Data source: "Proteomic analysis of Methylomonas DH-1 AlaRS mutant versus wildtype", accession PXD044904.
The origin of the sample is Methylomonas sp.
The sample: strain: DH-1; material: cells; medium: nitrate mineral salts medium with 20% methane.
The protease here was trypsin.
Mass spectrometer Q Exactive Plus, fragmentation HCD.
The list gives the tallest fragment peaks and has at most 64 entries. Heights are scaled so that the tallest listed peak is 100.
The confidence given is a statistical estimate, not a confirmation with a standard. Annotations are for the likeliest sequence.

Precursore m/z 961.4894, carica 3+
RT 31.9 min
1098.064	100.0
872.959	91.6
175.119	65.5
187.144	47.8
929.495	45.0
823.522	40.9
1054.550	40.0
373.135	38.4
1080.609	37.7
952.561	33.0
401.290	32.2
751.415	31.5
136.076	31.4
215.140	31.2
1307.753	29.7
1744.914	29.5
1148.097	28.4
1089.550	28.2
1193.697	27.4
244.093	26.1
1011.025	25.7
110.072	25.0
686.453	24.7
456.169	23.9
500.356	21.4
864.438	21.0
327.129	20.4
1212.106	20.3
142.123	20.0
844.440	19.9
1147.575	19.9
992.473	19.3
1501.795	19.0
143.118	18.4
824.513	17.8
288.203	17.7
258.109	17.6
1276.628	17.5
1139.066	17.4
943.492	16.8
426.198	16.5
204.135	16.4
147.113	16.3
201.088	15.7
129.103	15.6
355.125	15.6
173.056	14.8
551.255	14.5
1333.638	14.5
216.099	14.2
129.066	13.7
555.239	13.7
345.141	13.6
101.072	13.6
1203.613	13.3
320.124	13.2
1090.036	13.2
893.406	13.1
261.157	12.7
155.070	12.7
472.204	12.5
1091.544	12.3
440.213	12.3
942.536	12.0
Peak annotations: y1 +R (175.119) | y2 +I (288.203) | y3 +L (401.290) | y4 +V (500.356) | y6 +SV (686.453) | y7 +H (823.522) | y8 +E (952.561) | y9 +Q (1080.609) | y10 +L (1193.697) | y11 +N (1307.753) | y13 +GH (1501.795) | y13++ (751.415) | y15++ +GE (844.440) | y16 +G (1744.914) | y16++ (872.959) | y17++ +I (929.495) | y18++ +Y (1011.025) | y19++ +S (1054.550) | y20++ +S (1098.064) | y21++ +V (1147.575) | y22++ +E (1212.106) | y25++ +N[+0.9840]GA (1333.638) | b2 +LT (215.140) | y16-NH3++ (864.438) | y20-NH3++ (1089.550) | y21-NH3++ (1139.066) | y22-NH3++ (1203.613) | b5-H2O (440.213) | a2 (187.144) | int GA (129.066) | int N[+0.9840]G (173.056) | int AE (201.088) | int N[+0.9840]GA (244.093) | int QE (258.109) | int TN[+0.9840]GA (345.141) | int N[+0.9840]GAE (373.135) | immonium Q (101.072) | immonium H (110.072) | immonium Y (136.076)
Best candidate: LTN[+0.9840]GAEVSSYIGGEGHNLQEHSVVLIR at M+2
How sure: 0.90
Mods: deamidation on N3; Theoretical neutral mass: 2879.4413 Da; Share of listed intensity explained: 74%; Bond coverage: 20 of 26; From protein: Small ribosomal subunit protein uS12 (rpsL, A0A177LRS1); Protein positions: 57-83; Order taken from the database: L1-T2, N3-A5, G13-E14, G15-H16, S22-V23